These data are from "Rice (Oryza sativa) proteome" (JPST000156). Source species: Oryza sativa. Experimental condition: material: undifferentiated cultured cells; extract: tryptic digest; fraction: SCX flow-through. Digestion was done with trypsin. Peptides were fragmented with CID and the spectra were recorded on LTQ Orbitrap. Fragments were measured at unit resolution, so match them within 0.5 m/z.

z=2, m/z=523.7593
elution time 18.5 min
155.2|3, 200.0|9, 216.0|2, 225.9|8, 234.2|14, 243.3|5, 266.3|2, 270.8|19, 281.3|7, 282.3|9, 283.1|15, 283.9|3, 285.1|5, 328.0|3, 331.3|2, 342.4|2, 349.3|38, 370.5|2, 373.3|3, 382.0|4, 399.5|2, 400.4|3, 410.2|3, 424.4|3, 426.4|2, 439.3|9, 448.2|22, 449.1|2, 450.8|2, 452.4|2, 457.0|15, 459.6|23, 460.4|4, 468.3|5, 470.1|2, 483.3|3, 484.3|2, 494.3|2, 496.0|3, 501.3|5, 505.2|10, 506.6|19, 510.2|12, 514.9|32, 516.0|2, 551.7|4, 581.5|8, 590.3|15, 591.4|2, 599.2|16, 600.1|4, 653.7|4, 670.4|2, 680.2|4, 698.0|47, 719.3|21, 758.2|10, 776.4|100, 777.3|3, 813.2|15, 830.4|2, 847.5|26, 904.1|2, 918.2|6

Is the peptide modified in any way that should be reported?
No modification to report.

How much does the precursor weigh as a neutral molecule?
Multiplying (m/z − 1.00728) by 2 gives a neutral mass of 1045.504 Da.

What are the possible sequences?
- GAAAGEAAVDSK (confidence 0.99)

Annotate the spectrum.
200.0	b3+
216.0	y2-H2O+
234.2	y2+
328.0	b5+
349.3	y3+
439.3	b6-H2O+
448.2	y4+
449.1	y4+ iso1
457.0	b6+
459.6	y10++
501.3	y5-H2O+
510.2	b7-H2O+
514.9	prec-H2O++
590.3	y6+
591.4	y6+ iso1
599.2	b8+
600.1	b8+ iso1
680.2	b9-H2O+
698.0	b9+
719.3	y7+
758.2	y8-H2O+
776.4	y8+
777.3	y8+ iso1
813.2	b10+
830.4	y9-NH3+
847.5	y9+